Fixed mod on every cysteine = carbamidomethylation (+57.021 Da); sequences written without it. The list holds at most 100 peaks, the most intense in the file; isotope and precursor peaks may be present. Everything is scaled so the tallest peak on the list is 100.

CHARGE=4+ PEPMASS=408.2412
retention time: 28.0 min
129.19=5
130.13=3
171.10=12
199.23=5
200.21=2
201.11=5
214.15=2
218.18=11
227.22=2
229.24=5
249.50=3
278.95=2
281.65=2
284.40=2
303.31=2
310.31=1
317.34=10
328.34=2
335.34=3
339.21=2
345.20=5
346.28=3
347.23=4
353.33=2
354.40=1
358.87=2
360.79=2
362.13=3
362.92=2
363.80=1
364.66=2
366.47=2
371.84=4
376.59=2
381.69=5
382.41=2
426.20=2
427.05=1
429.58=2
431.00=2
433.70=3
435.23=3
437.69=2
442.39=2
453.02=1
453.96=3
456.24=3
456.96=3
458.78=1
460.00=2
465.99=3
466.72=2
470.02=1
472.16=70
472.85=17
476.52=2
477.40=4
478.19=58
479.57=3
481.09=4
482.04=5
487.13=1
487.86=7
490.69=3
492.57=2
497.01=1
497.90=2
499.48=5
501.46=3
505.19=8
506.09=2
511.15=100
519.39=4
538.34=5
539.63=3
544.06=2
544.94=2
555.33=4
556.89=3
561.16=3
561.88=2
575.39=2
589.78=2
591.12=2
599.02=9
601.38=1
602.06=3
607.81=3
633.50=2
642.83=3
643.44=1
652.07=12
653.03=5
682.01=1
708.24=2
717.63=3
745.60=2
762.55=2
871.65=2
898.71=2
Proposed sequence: VVETLKVVEASKEAK (very strong, 99%)
Molecular formula: C72H128N18O24
Theoretical neutral mass: 1628.9349 Da
Bond coverage: 6 of 14
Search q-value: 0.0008
Order taken from the database: T4-E9, A10-K12, A14-K15
Annotation: 171.10 a(2); 199.23 b(2); 218.18 y(2); 317.34 y(6) 2+; 328.34 b(3); 347.23 y(3); 478.19 y(13) 3+; 511.15 y(14) 3+; 652.07 y(12) 2+

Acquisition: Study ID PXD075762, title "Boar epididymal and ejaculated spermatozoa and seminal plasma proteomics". The sample material stems from Sus scrofa domesticus. Sample details: strain: Pietrain; material: epididymal spermatozoa; health: mature fertile; fraction: gel band 18; extract: SDS extraction, SDS-PAGE in-gel tryptic digest. Cleaved with trypsin. Instrument: LTQ Orbitrap Velos; fragmentation: CID. Low-resolution MS/MS; allow 0.5 m/z on fragment masses.